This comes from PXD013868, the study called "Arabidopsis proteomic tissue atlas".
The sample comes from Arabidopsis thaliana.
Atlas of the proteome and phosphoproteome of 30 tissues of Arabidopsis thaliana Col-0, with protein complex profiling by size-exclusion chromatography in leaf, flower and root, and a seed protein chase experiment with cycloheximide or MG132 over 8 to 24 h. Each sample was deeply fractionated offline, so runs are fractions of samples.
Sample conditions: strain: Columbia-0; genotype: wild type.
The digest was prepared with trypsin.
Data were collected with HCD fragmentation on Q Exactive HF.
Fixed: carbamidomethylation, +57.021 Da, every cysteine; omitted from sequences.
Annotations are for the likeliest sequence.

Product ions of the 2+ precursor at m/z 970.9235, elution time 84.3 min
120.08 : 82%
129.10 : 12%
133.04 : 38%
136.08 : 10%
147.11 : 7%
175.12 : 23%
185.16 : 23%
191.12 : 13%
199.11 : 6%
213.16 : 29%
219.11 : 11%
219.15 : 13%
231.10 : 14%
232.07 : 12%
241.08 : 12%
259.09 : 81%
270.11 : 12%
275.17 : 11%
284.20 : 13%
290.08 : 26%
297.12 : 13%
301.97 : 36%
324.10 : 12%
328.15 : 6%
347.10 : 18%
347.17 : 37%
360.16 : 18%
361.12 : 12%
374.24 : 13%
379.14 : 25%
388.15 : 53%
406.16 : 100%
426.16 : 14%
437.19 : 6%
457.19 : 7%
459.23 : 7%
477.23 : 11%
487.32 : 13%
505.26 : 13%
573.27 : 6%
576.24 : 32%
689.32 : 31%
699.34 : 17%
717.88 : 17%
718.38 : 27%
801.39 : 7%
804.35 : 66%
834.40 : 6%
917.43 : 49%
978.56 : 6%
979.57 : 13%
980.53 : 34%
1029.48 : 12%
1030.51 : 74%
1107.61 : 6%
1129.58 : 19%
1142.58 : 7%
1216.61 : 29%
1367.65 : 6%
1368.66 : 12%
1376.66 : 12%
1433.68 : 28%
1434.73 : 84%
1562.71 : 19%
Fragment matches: 120.08 immonium F, 133.04 immonium C(cam), 175.12 y1+, 191.12 a2+, 219.11 b2+, 347.10 int. CEG, 347.17 y3+, 361.12 int. ACE, 379.14 b3+, 459.23 y8++, 576.24 y5+, 689.32 y6+, 804.35 y7+, 917.43 y8+, 1030.51 y9+, 1129.58 y10+, 1216.61 y11+, 1376.66 y12+, 1433.68 y13+, 1562.71 y14+
Proposed peptide: FACEGCSVLLDINDGDR, 0.99
Modified residues: only the fixed ones | Elemental formula: C79H125N23O30S2 | Calculated monoisotopic mass: 1939.8404 Da | Mass error: -4.1 ppm | Intensity explained: 42% | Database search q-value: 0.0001
Probably co-isolated: EEFVPTEEGAYTVIVQK/2 at m/z 969.99, with 147.11 y1+, 259.09 b2+, 275.17 y2+, 374.24 y3+, 406.16 b3+, 487.32 y4+, 978.56 y9+